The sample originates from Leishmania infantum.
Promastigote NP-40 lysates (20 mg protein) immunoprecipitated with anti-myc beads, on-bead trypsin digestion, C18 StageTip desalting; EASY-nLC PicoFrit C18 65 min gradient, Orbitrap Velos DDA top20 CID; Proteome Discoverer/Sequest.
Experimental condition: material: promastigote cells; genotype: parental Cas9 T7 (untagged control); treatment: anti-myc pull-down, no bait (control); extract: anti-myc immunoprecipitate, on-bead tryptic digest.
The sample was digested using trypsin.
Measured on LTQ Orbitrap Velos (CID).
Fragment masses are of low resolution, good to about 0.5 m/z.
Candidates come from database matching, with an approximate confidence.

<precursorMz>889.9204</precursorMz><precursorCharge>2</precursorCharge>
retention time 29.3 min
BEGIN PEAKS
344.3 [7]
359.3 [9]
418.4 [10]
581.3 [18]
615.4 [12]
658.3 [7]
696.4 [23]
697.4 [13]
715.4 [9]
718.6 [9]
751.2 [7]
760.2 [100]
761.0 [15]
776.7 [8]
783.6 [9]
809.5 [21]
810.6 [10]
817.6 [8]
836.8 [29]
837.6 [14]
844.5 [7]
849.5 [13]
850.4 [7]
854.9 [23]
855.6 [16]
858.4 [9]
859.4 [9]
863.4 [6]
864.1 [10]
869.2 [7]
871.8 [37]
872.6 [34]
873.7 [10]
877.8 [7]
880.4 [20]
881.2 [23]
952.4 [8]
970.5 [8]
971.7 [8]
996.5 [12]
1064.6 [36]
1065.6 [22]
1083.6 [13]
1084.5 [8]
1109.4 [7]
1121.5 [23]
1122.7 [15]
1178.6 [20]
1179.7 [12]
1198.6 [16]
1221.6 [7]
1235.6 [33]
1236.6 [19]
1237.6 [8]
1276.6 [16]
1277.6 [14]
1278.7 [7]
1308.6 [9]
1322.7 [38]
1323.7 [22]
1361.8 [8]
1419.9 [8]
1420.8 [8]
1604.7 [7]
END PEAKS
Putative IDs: {"LDDISGGGPSALDYGWR": "99%"}
Elemental formula: C78H115N21O27; Monoisotopic mass: 1777.8271 Da; Explained intensity: 46%; Backbone bonds with an ion: 12 of 16; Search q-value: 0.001; Protein match: Cytochrome_oxidase_subunit_IX_-_putative (LINF_360082300, A0A6L0XTK0); Location: 72-88; Residues the ladder does not order: L1-D3, P9-S10, G15-W16
Explained peaks:
y3 418.4
y4 581.3
b7 658.3
y5 696.4
y5 isotope 697.4
b8 715.4
y14++ 718.6
y6 809.5
y6 isotope 810.6
y7-NH3 863.4
y7 880.4
precursor-H2O++ 881.2
b11-H2O 952.4
b11 970.5
y9 1064.6
b12 1083.6
b12 isotope 1084.5
y10 1121.5
y10 isotope 1122.7
y11 1178.6
y11 isotope 1179.7
b13 1198.6
y12 1235.6
y12 isotope 1236.6
y13 1322.7
y13 isotope 1323.7
b14 1361.8
b16 1604.7